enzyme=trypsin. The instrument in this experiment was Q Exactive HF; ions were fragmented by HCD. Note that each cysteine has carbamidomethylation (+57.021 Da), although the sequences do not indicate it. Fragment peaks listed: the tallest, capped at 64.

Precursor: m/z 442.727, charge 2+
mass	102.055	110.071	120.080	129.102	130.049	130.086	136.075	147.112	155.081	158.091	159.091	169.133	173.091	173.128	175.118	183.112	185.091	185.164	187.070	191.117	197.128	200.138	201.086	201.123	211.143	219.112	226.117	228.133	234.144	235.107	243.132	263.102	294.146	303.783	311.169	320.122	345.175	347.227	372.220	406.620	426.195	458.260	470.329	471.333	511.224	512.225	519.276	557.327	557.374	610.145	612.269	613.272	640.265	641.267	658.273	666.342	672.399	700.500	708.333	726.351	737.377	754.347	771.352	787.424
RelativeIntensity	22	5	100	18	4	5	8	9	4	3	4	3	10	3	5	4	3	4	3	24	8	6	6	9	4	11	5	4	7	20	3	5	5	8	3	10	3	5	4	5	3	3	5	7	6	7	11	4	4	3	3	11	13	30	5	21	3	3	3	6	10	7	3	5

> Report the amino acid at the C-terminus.
K = lysine.

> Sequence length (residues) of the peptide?
Peptide length = 8 residues.

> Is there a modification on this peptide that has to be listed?
No.

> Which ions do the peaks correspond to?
{"147.112": "y1 +K", "234.144": "y2 +S", "347.227": "y3 +L", "519.276": "y5 +GD", "666.342": "y6 +F", "737.377": "y7 +A", "219.112": "b2 +FA", "129.102": "y1-H2O", "130.086": "y1-NH3", "191.117": "a2", "320.122": "internal FGD", "120.080": "F immonium"}

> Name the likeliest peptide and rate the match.
FAFGDLSK
Certainty: 0.99

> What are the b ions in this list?
b2.